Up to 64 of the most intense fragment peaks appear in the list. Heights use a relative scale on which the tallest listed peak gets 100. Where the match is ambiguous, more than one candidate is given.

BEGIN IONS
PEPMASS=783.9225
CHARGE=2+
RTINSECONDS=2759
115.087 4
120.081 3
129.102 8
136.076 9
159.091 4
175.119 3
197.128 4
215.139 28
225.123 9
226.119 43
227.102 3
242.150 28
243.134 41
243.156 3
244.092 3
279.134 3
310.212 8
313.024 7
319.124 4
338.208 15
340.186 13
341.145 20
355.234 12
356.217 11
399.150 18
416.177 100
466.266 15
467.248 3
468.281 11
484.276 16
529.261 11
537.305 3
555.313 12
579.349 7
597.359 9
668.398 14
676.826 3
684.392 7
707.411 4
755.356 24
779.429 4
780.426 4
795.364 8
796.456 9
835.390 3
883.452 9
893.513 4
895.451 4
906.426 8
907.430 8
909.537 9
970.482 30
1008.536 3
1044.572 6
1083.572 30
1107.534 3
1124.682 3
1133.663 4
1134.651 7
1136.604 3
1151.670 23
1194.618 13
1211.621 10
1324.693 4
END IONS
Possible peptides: {"ELLQLSKPELPQDG": "99%"}
Molecular formula: C69H115N17O24; Intensity explained: 75%; Bonds covered: 10 of 13; Protein's organism: Homo sapiens; Measured neutral mass: 1565.830 Da; Order not fixed by the main ion series: E1-L2, Q12-G14
Ion assignments: 215.139 = a2 | 225.123 = b2-H2O | 226.119 = int. PQ | 227.102 = int. PE | 242.150 = int. LQ | 243.134 = b2 | 244.092 = int. QD | 319.124 = y3 | 338.208 = b3-H2O | 340.186 = int. PEL | 341.145 = int. PQD | 355.234 = int. LLQ | 356.217 = b3 | 399.150 = y4-NH3 | 416.177 = y4 | 466.266 = b4-H2O | 467.248 = b4-NH3 | 468.281 = int. KPEL | 484.276 = b4 | 529.261 = y5 | 579.349 = b5-H2O | 597.359 = b5 | 684.392 = b6 | 755.356 = y7 | 883.452 = y8 | 909.537 = b8 | 970.482 = y9 | 1083.572 = y10 | 1133.663 = b10-H2O | 1151.670 = b10 | 1211.621 = y11

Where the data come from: Derived from Homo sapiens. Fragmentation mode: HCD.